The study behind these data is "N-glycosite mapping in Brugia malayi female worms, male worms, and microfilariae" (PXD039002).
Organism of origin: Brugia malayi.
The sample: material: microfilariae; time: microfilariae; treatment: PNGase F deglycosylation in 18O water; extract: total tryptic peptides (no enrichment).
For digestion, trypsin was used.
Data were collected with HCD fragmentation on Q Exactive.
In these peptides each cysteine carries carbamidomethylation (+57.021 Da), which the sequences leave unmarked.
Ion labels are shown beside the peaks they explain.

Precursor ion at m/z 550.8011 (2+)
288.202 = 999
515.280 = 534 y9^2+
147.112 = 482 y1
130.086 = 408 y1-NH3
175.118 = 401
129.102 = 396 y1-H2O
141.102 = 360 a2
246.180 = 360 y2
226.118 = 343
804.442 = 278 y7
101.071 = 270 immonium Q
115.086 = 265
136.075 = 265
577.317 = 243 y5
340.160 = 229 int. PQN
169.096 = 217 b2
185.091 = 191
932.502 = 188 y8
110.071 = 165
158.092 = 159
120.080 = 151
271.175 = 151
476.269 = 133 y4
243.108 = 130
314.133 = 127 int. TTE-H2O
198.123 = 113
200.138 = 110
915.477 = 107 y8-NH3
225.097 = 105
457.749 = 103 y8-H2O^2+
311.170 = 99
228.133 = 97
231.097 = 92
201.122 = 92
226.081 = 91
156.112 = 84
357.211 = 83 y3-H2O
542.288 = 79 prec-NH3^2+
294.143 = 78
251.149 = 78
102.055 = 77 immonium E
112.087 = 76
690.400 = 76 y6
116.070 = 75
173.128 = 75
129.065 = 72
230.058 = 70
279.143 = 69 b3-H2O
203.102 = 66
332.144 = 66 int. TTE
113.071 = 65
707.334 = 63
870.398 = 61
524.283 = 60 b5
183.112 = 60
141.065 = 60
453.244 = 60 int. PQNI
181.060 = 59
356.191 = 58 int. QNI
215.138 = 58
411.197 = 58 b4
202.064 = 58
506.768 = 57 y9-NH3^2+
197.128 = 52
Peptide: APQNITTEVK, 65%; alternatively APQNLTTEVK, 35%